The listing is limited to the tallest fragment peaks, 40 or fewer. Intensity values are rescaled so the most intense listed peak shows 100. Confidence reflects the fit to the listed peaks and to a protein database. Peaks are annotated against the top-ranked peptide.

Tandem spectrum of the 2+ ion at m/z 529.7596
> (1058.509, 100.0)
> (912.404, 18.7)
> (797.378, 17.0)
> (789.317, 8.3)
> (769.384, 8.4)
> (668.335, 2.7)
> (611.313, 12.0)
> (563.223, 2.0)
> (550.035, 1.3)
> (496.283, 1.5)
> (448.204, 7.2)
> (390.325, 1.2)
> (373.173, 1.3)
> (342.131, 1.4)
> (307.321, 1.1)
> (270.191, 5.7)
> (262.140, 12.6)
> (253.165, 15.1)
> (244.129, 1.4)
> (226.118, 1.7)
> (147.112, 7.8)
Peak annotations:
147.112	y1
262.140	y2
448.204	y4
789.317	y7
270.191	b2
496.283	b4
611.313	b5
668.335	b6
797.378	b7
912.404	b8
244.129	y2-H2O
373.173	y3-H2O
253.165	b2-NH3
769.384	a7
1058.509	parent
342.131	PED internal
Proposed peptide: LRPEDGEDK
Conf.: 99%
Next best: -
Modified residues: none; Calculated monoisotopic mass: 1057.5040 Da; Share of listed intensity explained: 97%; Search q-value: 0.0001; From protein: Mitotic interactor and substrate of PLK1 (MISP, Q8IVT2); Protein positions: 111-119; Protein's organism: Homo sapiens; Neutral mass: 1057.505 Da; Peptide ends: one end was not made by the enzyme

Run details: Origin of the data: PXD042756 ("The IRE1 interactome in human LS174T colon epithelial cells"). The material is from Homo sapiens. Sample conditions: strain: LS174T; material: colon epithelial cell line. Proteins were subjected to digestion with trypsin. MS instrument: Q Exactive. Fragment m/z values are singly charged equivalents where a charge could be assigned, and as recorded otherwise.